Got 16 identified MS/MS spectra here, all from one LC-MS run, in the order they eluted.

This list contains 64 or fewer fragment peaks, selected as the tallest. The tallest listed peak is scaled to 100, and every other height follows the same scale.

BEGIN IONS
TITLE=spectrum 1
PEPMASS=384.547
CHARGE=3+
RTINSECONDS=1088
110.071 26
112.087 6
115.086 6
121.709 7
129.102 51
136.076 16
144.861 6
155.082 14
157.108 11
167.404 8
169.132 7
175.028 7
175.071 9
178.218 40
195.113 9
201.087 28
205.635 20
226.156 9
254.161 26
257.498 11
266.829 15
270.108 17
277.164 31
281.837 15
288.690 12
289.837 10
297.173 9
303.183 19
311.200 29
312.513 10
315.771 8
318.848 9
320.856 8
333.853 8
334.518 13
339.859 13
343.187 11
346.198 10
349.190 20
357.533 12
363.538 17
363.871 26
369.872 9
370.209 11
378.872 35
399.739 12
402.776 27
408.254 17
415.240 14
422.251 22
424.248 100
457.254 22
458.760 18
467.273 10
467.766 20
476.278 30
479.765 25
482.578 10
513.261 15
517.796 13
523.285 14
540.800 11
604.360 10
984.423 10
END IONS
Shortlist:
* RPRPPKDSQA: probable, 95%
Assigned peaks:
254.161 b2
205.635 b3++
424.248 b7++
467.766 b8++
201.087 y2-NH3
415.240 b7-H2O++
458.760 b8-H2O++
523.285 b9-NH3++
378.872 precursor-NH3+++
112.087 immonium R-NH3

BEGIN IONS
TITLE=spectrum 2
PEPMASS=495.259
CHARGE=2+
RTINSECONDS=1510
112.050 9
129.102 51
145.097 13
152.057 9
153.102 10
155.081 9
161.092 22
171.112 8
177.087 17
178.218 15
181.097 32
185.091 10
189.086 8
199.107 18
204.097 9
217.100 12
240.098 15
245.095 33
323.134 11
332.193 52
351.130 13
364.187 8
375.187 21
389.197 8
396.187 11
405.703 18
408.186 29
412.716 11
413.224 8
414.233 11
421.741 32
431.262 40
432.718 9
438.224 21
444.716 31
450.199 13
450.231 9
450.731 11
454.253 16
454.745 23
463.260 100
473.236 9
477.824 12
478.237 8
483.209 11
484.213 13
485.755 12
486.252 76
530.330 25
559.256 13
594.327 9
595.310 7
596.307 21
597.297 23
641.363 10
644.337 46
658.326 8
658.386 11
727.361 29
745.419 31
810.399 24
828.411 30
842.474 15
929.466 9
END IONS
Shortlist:
* M[+15.9949]PSQVVKGGA: secure, 99%
Assigned peaks:
204.097 y3
332.193 y4
431.262 y5
530.330 y6
658.386 y7
745.419 y8
842.474 y9
421.741 y9++
245.095 b2
559.256 b5
658.326 b6
450.731 b9++
414.233 y5-NH3
641.363 y7-NH3
181.097 b2-CH4SO
396.187 b4-CH4SO
594.327 b6-CH4SO
217.100 a2
463.260 precursor-CH4SO++
486.252 precursor-H2O++

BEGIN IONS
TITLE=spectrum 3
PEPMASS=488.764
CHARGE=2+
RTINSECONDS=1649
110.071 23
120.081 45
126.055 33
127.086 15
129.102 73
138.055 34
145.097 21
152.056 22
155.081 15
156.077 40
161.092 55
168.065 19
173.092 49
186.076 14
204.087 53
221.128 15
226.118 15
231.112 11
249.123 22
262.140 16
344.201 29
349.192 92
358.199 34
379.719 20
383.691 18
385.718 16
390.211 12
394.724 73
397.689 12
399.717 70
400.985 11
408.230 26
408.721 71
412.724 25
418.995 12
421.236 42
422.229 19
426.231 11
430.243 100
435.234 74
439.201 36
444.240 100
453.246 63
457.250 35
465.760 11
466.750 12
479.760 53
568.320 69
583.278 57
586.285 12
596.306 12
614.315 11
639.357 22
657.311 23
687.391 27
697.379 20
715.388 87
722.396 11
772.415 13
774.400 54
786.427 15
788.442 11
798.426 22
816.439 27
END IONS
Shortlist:
* GPREKFTAA: secure, 99%
Assigned peaks:
161.092 y2
262.140 y3
155.081 b2
568.320 b5
715.388 b6
358.199 b6++
816.439 b7
408.721 b7++
444.240 b8++
697.379 b6-H2O
349.192 b6-H2O++
798.426 b7-H2O
399.717 b7-H2O++
435.234 b8-H2O++
127.086 a2
687.391 a6
788.442 a7
479.760 precursor-H2O++
145.097 int TA-CO
173.092 int TA
221.128 int FT-CO
231.112 int FT-H2O
249.123 int FT
120.081 immonium F

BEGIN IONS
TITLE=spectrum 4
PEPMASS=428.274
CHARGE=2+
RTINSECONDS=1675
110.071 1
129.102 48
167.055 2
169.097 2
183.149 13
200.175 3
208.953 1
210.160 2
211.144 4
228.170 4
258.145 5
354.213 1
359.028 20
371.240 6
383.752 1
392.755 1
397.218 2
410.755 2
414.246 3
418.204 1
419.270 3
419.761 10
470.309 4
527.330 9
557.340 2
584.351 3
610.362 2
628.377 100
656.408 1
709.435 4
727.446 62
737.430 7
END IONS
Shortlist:
* KVTIRPAA: secure, 99%
Assigned peaks:
258.145 y3
414.246 y4
527.330 y5
628.377 y6
727.446 y7
228.170 b2
383.752 b7++
397.218 y4-NH3
610.362 y6-H2O
709.435 y7-H2O
210.160 b2-H2O
211.144 b2-NH3
200.175 a2
419.270 precursor-H2O++
419.761 precursor-NH3++
169.097 int PA
371.240 int TIR
470.309 int VTIR

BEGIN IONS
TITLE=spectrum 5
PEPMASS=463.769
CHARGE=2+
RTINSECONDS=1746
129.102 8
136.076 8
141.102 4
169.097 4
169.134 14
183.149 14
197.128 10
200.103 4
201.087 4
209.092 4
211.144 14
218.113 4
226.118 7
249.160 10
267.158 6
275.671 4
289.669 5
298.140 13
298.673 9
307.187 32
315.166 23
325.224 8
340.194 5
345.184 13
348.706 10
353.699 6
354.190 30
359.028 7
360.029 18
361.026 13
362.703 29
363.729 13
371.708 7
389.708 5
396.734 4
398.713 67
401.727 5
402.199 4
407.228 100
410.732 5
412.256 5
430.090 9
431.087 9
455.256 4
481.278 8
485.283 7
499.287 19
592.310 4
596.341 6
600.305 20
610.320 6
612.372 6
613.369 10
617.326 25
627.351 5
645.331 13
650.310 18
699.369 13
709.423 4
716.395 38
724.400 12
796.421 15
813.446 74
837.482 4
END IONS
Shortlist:
* IPVKSSPQA: secure, 99%
Assigned peaks:
218.113 y2
315.166 y3
402.199 y4
617.326 y6
716.395 y7
813.446 y8
407.228 y8++
211.144 b2
612.372 b6
709.423 b7
837.482 b8
200.103 y2-H2O
201.087 y2-NH3
298.140 y3-NH3
600.305 y6-NH3
699.369 y7-NH3
796.421 y8-NH3
398.713 y8-NH3++
410.732 b8-NH3++
183.149 a2
455.256 precursor-NH3++
169.134 int PV-CO
197.128 int PV
226.118 int PQ
325.224 int PVK
412.256 int PVKS
499.287 int PVKSS
596.341 int PVKSSP

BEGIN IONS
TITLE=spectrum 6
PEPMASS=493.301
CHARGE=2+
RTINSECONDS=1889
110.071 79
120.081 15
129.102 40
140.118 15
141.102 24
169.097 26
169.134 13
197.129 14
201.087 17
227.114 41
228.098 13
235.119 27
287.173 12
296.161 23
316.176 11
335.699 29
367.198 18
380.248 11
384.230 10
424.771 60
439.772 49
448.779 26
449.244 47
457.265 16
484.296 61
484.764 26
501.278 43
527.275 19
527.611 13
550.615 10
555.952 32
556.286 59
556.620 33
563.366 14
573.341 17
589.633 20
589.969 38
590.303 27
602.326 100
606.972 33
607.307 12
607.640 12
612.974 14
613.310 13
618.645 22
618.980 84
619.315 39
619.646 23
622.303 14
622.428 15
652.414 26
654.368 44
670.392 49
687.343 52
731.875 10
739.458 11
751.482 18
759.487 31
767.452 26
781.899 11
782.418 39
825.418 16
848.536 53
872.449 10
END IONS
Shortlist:
* HPVAKILHA: secure, 99%
Assigned peaks:
227.114 y2
652.414 y6
751.482 y7
848.536 y8
424.771 y8++
235.119 b2
759.487 b7
380.248 b7++
448.779 b8++
316.176 b3-H2O
439.772 b8-H2O++
484.296 precursor-H2O++
622.428 int PVAKIL
110.071 immonium H

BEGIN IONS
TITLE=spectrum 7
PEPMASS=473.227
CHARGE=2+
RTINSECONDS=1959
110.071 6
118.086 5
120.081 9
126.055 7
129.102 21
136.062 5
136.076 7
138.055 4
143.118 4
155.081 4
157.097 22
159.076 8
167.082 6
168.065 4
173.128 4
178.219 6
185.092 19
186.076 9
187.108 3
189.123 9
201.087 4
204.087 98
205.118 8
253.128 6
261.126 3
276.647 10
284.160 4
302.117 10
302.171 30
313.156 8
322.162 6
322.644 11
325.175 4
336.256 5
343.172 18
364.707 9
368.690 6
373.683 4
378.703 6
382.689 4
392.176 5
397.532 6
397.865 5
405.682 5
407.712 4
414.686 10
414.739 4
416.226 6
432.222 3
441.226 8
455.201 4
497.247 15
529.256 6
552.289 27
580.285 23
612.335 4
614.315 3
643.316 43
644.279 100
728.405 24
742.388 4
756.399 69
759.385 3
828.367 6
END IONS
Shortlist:
* DARPGM[+15.9949]PSV: secure, 99%
Assigned peaks:
118.086 y1
205.118 y2
302.171 y3
759.385 y7
343.172 b3
497.247 b5
644.279 b6
322.644 b6++
828.367 b8
414.686 b8++
187.108 y2-H2O
284.160 y3-H2O
580.285 b6-CH4SO
405.682 b8-H2O++
159.076 a2
441.226 precursor-CH4SO++
302.117 int PGM[+15.9949]

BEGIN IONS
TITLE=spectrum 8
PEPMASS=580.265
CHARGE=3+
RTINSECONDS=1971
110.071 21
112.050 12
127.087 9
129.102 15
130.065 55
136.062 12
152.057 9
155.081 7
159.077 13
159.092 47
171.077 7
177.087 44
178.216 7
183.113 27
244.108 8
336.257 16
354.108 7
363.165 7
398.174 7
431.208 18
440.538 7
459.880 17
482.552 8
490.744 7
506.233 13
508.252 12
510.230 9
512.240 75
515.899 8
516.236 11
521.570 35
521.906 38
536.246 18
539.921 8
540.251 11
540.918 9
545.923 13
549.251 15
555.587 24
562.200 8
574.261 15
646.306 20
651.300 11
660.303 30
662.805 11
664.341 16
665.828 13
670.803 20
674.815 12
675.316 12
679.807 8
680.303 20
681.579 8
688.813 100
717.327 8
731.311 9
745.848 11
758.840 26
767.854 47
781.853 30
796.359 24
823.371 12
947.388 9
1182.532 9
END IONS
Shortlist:
* [-17.0265]-QVSTHKQSESSHGWTG: secure, 99%
Assigned peaks:
177.087 y2
363.165 y3
731.311 y7
947.388 y9
670.803 y12++
510.230 y14+++
536.246 b5
664.341 b6
1182.532 b11
660.303 b12++
688.813 b13++
781.853 b14++
159.077 y2-H2O
651.300 b12-H2O++
679.807 b13-H2O++
680.303 b13-NH3++
823.371 b15-H2O++
183.113 a2
508.252 a5
574.261 precursor-H2O+++
244.108 int GW
110.071 immonium H
159.092 immonium W

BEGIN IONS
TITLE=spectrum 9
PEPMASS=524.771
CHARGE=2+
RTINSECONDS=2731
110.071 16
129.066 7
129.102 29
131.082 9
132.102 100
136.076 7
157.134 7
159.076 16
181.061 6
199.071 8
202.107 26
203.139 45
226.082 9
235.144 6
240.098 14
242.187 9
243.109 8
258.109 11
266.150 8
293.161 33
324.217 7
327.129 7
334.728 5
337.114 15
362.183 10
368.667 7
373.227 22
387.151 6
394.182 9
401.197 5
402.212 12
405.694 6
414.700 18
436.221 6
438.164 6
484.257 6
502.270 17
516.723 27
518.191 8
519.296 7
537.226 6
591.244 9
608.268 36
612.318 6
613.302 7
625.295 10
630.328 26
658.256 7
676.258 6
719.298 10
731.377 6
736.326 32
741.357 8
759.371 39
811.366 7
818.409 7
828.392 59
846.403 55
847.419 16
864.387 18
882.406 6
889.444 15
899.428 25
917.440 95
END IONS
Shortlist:
* KLMEQESAL: secure, 99%
Assigned peaks:
132.102 y1
203.139 y2
242.187 b2
373.227 b3
502.270 b4
630.328 b5
759.371 b6
846.403 b7
917.440 b8
484.257 b4-H2O
612.318 b5-H2O
613.302 b5-NH3
741.357 b6-H2O
828.392 b7-H2O
414.700 b7-H2O++
899.428 b8-H2O
731.377 a6
818.409 a7
889.444 a8
131.082 int SA-CO
159.076 int SA
240.098 int EQ-H2O
258.109 int EQ
387.151 int EQE
518.191 int MEQE

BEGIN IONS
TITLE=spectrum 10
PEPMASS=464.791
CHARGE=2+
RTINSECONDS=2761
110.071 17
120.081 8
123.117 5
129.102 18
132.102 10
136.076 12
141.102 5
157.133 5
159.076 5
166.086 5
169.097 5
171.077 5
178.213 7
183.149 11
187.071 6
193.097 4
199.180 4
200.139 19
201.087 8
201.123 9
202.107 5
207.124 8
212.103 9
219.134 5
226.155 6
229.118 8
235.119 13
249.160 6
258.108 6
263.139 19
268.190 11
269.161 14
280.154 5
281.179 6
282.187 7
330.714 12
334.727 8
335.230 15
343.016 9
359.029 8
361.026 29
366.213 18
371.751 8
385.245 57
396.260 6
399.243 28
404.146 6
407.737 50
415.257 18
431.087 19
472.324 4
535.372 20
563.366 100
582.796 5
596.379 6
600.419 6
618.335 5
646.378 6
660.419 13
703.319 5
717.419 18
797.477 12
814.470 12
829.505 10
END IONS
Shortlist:
* VPRPIPHI: probable, 95%
Assigned peaks:
132.102 y1
269.161 y2
366.213 y3
829.505 y7
415.257 y7++
563.366 b5
282.187 b5++
660.419 b6
330.714 b6++
797.477 b7
399.243 b7++
535.372 a5
110.071 immonium H

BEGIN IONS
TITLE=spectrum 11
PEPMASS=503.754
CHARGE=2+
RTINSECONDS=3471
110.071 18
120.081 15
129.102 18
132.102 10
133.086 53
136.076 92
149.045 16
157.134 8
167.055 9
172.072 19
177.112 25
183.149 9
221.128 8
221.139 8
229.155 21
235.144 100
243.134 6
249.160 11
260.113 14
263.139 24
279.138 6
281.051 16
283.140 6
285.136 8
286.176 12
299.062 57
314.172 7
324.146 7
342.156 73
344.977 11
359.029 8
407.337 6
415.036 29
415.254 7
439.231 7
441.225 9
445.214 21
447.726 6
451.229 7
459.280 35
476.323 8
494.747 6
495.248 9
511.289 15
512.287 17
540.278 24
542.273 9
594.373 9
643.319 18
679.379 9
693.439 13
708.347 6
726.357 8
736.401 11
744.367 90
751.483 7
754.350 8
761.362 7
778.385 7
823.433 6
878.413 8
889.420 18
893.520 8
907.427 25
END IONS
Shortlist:
* VYTTTVHW: secure, 99%
Assigned peaks:
342.156 y2
441.225 y3
542.273 y4
643.319 y5
744.367 y6
907.427 y7
263.139 b2
324.146 y2-H2O
726.357 y6-H2O
889.420 y7-H2O
445.214 y7-H2O++
235.144 a2
494.747 precursor-H2O++
439.231 int TTVH
110.071 immonium H
136.076 immonium Y

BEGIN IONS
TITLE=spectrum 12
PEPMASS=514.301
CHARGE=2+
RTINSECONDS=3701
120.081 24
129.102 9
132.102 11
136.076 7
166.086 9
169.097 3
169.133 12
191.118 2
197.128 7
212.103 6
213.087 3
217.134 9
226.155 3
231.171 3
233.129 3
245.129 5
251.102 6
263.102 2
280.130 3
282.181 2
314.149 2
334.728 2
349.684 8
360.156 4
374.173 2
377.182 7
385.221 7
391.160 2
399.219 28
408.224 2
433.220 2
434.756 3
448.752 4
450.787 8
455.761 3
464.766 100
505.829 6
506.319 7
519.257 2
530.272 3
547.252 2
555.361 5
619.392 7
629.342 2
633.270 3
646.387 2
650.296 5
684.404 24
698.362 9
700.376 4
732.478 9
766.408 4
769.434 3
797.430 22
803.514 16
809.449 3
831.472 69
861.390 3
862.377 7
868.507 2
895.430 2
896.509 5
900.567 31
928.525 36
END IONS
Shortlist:
* VPFERPAVI: secure, 99%
Assigned peaks:
132.102 y1
231.171 y2
555.361 y5
684.404 y6
831.472 y7
928.525 y8
464.766 y8++
197.128 b2
629.342 b5
797.430 b7
399.219 b7++
448.752 b8++
455.761 y8-H2O++
169.133 a2
769.434 a7
169.097 int PA
217.134 int PF-CO
245.129 int PF
374.173 int PFE
433.220 int FER
530.272 int PFER
698.362 int PFERPA
120.081 immonium F
Probably mixed in: KPAIIFRIA (2+), giving b2 226.155, y5 619.392, y6 732.478, y7 803.514, y8 900.567

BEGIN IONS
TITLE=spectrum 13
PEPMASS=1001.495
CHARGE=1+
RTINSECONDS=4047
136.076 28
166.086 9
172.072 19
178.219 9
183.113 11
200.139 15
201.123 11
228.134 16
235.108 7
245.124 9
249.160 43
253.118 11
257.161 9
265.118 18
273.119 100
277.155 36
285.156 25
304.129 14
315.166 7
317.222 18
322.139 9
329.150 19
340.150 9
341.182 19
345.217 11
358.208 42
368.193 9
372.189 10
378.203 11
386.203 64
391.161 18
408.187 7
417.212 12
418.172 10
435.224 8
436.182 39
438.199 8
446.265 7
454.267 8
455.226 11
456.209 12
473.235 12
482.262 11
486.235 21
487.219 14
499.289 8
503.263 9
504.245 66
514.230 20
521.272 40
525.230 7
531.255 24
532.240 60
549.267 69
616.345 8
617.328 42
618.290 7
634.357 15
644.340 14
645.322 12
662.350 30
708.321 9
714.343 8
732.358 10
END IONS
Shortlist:
* IYTGNISSF: secure, 99%
Assigned peaks:
166.086 y1
253.118 y2
340.150 y3
277.155 b2
378.203 b3
435.224 b4
549.267 b5
662.350 b6
235.108 y2-H2O
322.139 y3-H2O
708.321 y7-NH3
417.212 b4-H2O
531.255 b5-H2O
532.240 b5-NH3
644.340 b6-H2O
645.322 b6-NH3
732.358 b7-NH3
249.160 a2
521.272 a5
634.357 a6
273.119 int TGN
285.156 int GNI
315.166 int NIS
372.189 int GNIS
386.203 int TGNI
436.182 int YTGN
136.076 immonium Y

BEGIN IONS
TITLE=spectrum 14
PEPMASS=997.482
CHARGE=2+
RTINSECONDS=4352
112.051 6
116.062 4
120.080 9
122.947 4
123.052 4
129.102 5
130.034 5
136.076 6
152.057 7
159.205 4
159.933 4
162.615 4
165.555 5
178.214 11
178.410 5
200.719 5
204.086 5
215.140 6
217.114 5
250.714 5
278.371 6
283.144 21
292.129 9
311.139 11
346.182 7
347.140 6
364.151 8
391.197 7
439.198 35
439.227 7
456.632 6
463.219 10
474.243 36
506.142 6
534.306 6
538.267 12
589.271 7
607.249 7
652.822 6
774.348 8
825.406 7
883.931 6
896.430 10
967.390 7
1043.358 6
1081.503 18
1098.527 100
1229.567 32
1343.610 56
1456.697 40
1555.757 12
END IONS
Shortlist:
* FYQVLNMPNLNADQRNG: secure, 99%
Assigned peaks:
346.182 y3
474.243 y4
589.271 y5
774.348 y7
1098.527 y10
1229.567 y11
1343.610 y12
1456.697 y13
1555.757 y14
311.139 b2
439.198 b3
538.267 b4
896.430 b7
1081.503 y10-NH3
283.144 a2
292.129 int YQ
391.197 int YQV
439.227 int PNLN
120.080 immonium F
136.076 immonium Y

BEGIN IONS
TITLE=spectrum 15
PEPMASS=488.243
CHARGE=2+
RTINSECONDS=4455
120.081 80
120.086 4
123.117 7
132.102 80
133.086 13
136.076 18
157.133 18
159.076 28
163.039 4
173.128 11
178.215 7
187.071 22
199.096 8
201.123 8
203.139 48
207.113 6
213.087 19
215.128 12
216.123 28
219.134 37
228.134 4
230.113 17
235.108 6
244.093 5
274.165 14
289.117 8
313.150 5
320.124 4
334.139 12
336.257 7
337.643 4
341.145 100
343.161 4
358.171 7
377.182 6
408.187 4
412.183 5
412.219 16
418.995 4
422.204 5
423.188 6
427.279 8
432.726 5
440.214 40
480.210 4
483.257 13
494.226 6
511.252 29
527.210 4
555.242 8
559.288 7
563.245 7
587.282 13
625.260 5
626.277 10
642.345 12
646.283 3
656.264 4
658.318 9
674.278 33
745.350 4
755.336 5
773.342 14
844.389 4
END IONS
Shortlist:
* DAFPDQVAI: secure, 99%
Assigned peaks:
132.102 y1
203.139 y2
642.345 y6
187.071 b2
334.139 b3
674.278 b6
773.342 b7
844.389 b8
656.264 b6-H2O
755.336 b7-H2O
159.076 a2
646.283 a6
745.350 a7
341.145 int PDQ
343.161 int DQV
440.214 int PDQV
511.252 int PDQVA
120.081 immonium F

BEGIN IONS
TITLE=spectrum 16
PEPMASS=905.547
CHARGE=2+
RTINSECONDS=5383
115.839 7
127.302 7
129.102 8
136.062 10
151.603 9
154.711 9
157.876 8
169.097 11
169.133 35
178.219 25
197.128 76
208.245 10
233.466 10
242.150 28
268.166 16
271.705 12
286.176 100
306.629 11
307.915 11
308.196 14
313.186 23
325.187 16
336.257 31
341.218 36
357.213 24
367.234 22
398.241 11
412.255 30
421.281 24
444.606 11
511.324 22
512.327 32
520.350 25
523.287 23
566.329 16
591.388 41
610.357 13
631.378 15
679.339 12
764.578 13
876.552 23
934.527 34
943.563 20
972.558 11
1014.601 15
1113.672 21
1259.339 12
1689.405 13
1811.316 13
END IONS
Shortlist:
* AVAVAPTPVQPPIIVAPVA: probable, 90%
Assigned peaks:
286.176 y3
357.213 y4
876.552 y9
242.150 b3
341.218 b4
412.255 b5
610.357 b7
934.527 b10
268.166 y3-H2O
308.196 int PPI
325.187 int PVQ
367.234 int VAPV
421.281 int PPII
520.350 int PPIIV
523.287 int PTPVQ
591.388 int PPIIVA

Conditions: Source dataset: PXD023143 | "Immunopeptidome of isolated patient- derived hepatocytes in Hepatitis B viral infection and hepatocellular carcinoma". Biological source: Homo sapiens. Sample details: extract: HLA-I bound peptides (immunoprecipitation). Data were acquired on peptides that had not been treated with a protease. Acquisition: HCD on Orbitrap Fusion Lumos.